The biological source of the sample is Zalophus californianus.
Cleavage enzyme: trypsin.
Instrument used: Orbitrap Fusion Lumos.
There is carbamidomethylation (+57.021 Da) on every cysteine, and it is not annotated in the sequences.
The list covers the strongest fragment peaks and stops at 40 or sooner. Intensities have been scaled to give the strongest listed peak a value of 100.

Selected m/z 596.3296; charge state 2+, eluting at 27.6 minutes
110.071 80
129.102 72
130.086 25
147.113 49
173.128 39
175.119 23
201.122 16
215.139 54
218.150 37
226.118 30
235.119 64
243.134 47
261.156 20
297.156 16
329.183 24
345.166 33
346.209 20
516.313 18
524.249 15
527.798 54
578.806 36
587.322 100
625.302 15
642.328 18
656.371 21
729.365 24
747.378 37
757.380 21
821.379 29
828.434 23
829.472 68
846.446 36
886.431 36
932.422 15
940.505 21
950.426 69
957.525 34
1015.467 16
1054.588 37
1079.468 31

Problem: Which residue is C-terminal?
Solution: Lysine, written K.

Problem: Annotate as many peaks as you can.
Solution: y1 (147.113) | y2 (218.150) | y3 (346.209) | y5 (516.313) | y8 (829.472) | y10 (1054.588) | y10++ (527.798) | b2 (235.119) | b7 (747.378) | b8 (846.446) | y1-H2O (129.102) | y1-NH3 (130.086) | y2-NH3 (201.122) | y3-NH3 (329.183) | y9-NH3 (940.505) | b3-H2O (345.166) | b7-H2O (729.365) | b8-H2O (828.434) | precursor-H2O++ (587.322) | int. LE-CO (215.139) | int. PQ (226.118) | int. LE (243.134) | int. PQA (297.156) | imm(H) (110.071)

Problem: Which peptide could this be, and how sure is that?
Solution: HPQALEAVQAK
Posterior probability: 99%